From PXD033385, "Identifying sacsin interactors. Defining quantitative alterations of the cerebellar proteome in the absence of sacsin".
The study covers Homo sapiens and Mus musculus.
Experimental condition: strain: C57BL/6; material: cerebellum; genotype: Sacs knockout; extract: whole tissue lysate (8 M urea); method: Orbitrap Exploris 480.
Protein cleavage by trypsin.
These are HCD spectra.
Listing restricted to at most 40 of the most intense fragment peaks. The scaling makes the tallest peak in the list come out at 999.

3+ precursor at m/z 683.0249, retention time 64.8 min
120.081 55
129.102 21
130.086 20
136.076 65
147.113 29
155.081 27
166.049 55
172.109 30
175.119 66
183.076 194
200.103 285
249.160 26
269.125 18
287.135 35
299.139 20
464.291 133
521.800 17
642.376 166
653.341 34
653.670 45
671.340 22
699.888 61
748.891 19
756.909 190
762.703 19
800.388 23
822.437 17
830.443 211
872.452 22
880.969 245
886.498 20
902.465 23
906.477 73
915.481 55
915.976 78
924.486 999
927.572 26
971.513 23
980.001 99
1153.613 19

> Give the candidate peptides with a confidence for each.
AQSTFNDLQDLREQILR
Reliability: 0.99
Not ruled out: none

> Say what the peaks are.
* 120.081 = Imm-F
* 172.109 = a2
* 175.119 = y1
* 183.076 = b2-17
* 200.103 = b2
* 269.125 = b3-18
* 287.135 = b3
* 464.291 = y7^2
* 521.800 = y8^2
* 642.376 = y10^2
* 699.888 = y11^2
* 756.909 = y12^2
* 830.443 = y13^2
* 872.452 = y14-17^2
* 880.969 = y14^2
* 915.481 = y15-18^2
* 915.976 = y15-17^2
* 924.486 = y15^2
* 927.572 = y7
* 980.001 = y16-17^2

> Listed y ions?
y1, y7, y8, y10, y11, y12, y13, y14 and y15.